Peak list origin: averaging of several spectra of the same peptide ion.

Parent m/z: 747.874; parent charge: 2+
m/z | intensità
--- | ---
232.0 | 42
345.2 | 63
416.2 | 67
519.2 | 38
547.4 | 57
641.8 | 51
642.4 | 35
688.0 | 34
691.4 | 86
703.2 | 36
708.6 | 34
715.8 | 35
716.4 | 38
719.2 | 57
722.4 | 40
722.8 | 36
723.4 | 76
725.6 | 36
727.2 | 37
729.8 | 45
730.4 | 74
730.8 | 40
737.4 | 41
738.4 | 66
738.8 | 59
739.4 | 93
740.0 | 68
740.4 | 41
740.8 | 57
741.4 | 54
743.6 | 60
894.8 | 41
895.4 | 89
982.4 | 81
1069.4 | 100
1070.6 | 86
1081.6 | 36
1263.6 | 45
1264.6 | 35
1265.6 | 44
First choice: LVNVSSGM(ox)GSMALGR
Estimated probability: 98%
Alternatives: none in contention
Mods: oxidation on M8 | Molecular formula: C60H107N19O21S2 | Calculated monoisotopic mass: 1493.7330 Da | Bond coverage: 9 of 14 | Residues the ladder does not order: L1-V2, N3-V4, G7-M8, G9-S10, G14-R15
Explained peaks:
| m/z | ion |
|---|---|
| 232.0 | y2 |
| 345.2 | y3 |
| 416.2 | y4 |
| 547.4 | y5 |
| 641.8 | y13²⁺ |
| 691.4 | y7 |
| 738.8 | p-H2O²⁺ |
| 895.4 | y9 |
| 982.4 | y10 |
| 1069.4 | y11 |
| 1263.6 | b13 |
| 1264.6 | b13 M+1 |

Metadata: The sample is from Danio rerio. Fragmentation was carried out by CID. Fragment masses are of low resolution, good to about 0.5 m/z.